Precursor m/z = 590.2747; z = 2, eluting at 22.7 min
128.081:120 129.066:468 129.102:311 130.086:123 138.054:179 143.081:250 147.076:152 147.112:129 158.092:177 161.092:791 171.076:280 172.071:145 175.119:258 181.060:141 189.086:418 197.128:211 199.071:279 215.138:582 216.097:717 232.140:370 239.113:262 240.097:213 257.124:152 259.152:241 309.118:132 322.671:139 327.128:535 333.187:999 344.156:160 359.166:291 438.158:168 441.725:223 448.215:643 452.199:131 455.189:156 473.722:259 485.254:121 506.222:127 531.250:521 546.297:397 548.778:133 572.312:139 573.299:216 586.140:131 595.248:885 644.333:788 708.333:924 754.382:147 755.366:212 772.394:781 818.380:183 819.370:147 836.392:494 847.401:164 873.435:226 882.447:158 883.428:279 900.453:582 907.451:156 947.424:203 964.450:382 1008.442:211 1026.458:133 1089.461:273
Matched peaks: 158.09 y1-NH3; 175.12 y1; 199.07 b2-NH3; 216.10 b2; 232.14 y2; 327.13 b3-NH3; 333.19 y3; 344.16 b3; 448.22 y4; 455.19 b4-NH3; 473.72 y8-H2O++; 531.25 y5-CH4SO; 595.25 y5; 644.33 y6-CH4SO; 708.33 y6; 772.39 y7-CH4SO; 818.38 y7-H2O; 819.37 y7-NH3; 836.39 y7; 900.45 y8-CH4SO; 947.42 y8-NH3; 964.45 y8
Call: TNQQLM(ox)DTGR [99%]
Mods: oxidation on M6
Monoisotopic mass: 1178.5350 Da
Error: -0.1 ppm
Share of listed intensity explained: 52%
Bond coverage: 8 of 9
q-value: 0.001
Taxon: Marchantia polymorpha
Measured neutral mass: 1178.535 Da

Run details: The sample derives from Marchantia polymorpha. For digestion, trypsin was used. Measured on Orbitrap Exploris 480 (HCD).